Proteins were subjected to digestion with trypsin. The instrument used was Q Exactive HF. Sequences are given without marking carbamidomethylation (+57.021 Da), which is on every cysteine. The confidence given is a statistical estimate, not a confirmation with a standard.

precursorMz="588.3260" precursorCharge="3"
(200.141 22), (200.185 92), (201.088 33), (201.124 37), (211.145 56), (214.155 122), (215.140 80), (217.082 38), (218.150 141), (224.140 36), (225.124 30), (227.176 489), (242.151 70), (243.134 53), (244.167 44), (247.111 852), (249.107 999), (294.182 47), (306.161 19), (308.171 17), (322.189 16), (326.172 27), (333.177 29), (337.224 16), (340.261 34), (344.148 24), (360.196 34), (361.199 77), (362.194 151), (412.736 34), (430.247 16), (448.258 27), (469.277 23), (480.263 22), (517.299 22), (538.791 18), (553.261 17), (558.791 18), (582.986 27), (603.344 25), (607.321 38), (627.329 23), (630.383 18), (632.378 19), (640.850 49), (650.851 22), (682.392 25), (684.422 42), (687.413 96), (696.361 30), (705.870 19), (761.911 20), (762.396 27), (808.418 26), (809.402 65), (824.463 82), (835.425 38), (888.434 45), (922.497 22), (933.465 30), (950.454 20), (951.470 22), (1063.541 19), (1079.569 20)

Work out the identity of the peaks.
200.141: y2-H2O
201.124: y2-NH3
214.155: a2
218.150: y2
224.140: b2-H2O
225.124: b2-NH3
242.151: b2
308.171: int IHG
333.177: y3
337.224: b3-H2O
412.736: y8^2
469.277: y9^2
517.299: y5
538.791: b9^2
558.791: b10-NH3^2
630.383: y6
650.851: b12-NH3^2
696.361: y13-NH3^2
808.418: b7-H2O
809.402: b7-NH3
824.463: y8
922.497: b8-NH3

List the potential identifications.
QIIELNDIHGLAIDAK
Estimated confidence: 0.90
Alternatives: none close

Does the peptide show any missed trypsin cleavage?
None.